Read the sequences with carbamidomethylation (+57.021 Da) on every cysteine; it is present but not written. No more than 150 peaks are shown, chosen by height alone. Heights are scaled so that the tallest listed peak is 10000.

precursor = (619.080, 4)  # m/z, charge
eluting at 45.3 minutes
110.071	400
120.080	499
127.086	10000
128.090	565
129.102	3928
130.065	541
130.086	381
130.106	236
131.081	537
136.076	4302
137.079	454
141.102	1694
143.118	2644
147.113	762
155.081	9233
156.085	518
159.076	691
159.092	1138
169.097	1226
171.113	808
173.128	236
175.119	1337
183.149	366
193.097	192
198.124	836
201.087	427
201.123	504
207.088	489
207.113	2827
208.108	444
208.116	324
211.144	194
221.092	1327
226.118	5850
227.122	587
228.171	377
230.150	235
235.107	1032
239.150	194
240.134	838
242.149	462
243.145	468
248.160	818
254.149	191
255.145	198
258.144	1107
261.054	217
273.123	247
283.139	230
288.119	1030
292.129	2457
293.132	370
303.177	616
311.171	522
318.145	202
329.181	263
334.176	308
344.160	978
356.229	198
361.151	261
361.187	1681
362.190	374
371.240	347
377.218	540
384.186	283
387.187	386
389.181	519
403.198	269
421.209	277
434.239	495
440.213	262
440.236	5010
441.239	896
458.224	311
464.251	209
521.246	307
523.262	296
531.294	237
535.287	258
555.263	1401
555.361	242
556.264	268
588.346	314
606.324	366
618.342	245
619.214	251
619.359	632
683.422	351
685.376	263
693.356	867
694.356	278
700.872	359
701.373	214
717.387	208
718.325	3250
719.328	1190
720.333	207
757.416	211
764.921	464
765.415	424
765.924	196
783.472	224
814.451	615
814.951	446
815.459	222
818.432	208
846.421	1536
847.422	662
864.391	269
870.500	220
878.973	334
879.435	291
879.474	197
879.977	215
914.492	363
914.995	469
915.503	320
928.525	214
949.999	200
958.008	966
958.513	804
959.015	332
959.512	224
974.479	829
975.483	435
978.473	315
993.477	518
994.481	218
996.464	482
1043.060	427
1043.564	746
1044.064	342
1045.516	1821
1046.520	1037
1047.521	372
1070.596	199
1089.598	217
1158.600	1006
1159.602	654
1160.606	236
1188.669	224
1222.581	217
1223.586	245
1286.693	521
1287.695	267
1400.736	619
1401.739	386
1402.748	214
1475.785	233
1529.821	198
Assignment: GPAYGLSAEVKNKLAQKYDHQR
Confidence: 99%
Molecular formula: C109H173N33O33
Intensity explained: 77%
Backbone bonds with an ion: 18 of 21
Protein: Calponin-1 (CNN1, P51911)
Protein positions: 9-30
Organism: Homo sapiens
Fragment matches:
| m/z | ion |
|---|---|
| 110.07 | immonium H |
| 127.09 | a2+ |
| 128.09 | a2+ isotope |
| 131.08 | internal SA-CO |
| 136.08 | immonium Y |
| 137.08 | immonium Y isotope |
| 141.10 | internal PA-CO |
| 143.12 | internal GL-CO |
| 155.08 | b2+ |
| 156.09 | b2+ isotope |
| 159.08 | internal SA |
| 169.10 | internal PA |
| 171.11 | internal GL |
| 173.13 | internal LS-CO |
| 175.12 | y1+ |
| 193.10 | internal YG-CO |
| 198.12 | a3+ |
| 201.09 | internal AE |
| 201.12 | internal LS |
| 207.11 | internal AY-CO |
| 208.11 | b3-H2O+ |
| 208.12 | internal AY-CO isotope |
| 221.09 | internal YG |
| 226.12 | b3+ |
| 227.12 | b3+ isotope |
| 228.17 | internal VK |
| 235.11 | internal AY |
| 240.13 | internal GLS-H2O |
| 243.15 | internal KN |
| 258.14 | internal GLS |
| 288.12 | internal SAE |
| 292.13 | internal AYG |
| 293.13 | internal AYG isotope |
| 303.18 | y2+ |
| 329.18 | internal GLSA |
| 334.18 | internal YGL |
| 356.23 | internal NKL |
| 361.19 | a4+ |
| 362.19 | a4+ isotope |
| 371.24 | internal KNK |
| 387.19 | internal SAEV |
| 389.18 | b4+ |
| 421.21 | internal YGLS |
| 440.24 | y3+ |
| 441.24 | y3+ isotope |
| 523.26 | y8++ |
| 555.26 | y4+ |
| 556.26 | y4+ isotope |
| 700.87 | y11++ |
| 701.37 | y11++ isotope |
| 718.33 | y5+ |
| 719.33 | y5+ isotope |
| 720.33 | y5+ 2nd isotope |
| 764.92 | y12++ |
| 846.42 | y6+ |
| 847.42 | y6+ isotope |
| 878.97 | y14++ |
| 879.47 | y14++ isotope |
| 879.98 | y14++ 2nd isotope |
| 914.49 | y15++ |
| 915.00 | y15++ isotope |
| 915.50 | y15++ 2nd isotope |
| 958.01 | y16++ |
| 958.51 | y16++ isotope |
| 959.02 | y16++ 2nd isotope |
| 959.51 | y16++ 3rd isotope |
| 974.48 | y7+ |
| 975.48 | y7+ isotope |
| 1043.06 | y18++ |
| 1043.56 | y18++ isotope |
| 1044.06 | y18++ 2nd isotope |
| 1045.52 | y8+ |
| 1046.52 | y8+ isotope |
| 1047.52 | y8+ 2nd isotope |
| 1158.60 | y9+ |
| 1159.60 | y9+ isotope |
| 1160.61 | y9+ 2nd isotope |
| 1286.69 | y10+ |
| 1287.70 | y10+ isotope |
| 1400.74 | y11+ |
| 1401.74 | y11+ isotope |
| 1402.75 | y11+ 2nd isotope |

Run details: The sample material stems from Homo sapiens. Experimental condition: clinical group: histologically normal; time: adult; material: rectum; extract: basic reversed-phase peptide fractionation; method: basic reversed-phase fractionation, LTQ Orbitrap Elite; fraction: 17. Digestion was done with trypsin. Fragmented by HCD.